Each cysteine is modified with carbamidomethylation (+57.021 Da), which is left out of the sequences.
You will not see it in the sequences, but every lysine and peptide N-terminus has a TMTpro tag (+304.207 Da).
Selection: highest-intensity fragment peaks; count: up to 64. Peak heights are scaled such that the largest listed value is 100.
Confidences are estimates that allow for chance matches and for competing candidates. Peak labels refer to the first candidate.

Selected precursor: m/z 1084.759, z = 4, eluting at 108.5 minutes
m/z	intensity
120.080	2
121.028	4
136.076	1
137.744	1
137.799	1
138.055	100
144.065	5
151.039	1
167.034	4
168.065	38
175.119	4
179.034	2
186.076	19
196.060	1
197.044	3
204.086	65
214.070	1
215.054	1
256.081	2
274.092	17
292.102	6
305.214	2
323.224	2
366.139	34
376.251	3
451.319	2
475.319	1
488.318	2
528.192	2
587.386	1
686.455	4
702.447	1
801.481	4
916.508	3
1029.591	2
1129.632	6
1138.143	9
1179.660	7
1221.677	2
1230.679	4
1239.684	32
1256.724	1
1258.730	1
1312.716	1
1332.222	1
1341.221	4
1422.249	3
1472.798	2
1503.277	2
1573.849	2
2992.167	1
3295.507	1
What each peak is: 138.06 oxonium HexNAc fragment, 204.09 oxonium HexNAc, 168.07 oxonium HexNAc-2H2O, 366.14 oxonium HexHexNAc, 1239.68 y11-NH3, 186.08 oxonium HexNAc-H2O, 274.09 oxonium NeuAc-H2O, 1138.14 Y0(2+), 292.10 oxonium NeuAc, 144.07 oxonium HexNAc fragment, 1341.22 Y2(2+), 175.12 y1, 686.46 y6, 801.48 y7, 376.25 b1, 916.51 y8, 1422.25 Y3(2+), 1472.80 y13, 528.19 oxonium Hex2HexNAc, 1503.28 Y4(2+), 1573.85 y14, 1029.59 y9, 305.21 tag ion, 488.32 y4, 475.32 b2, 1256.72 y11, 702.45 b4, 587.39 y5, 1312.72 Y1+Fuc(2+)
Peptide: AVN[+2059.7349]ITSENLIDDVVSLIR selected as M+1, 90%
Chemical formula: C172[13C]7H301N29[15N]2O90 | Calculated monoisotopic mass: 4334.0105 Da | Intensity explained: 88% | Backbone bonds with an ion: 12 of 17 | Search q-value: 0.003 | Species: Homo sapiens

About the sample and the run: Sample origin: Homo sapiens. enzyme=trypsin. The fragmentation method was HCD, and the measurements were made on Orbitrap Exploris 480.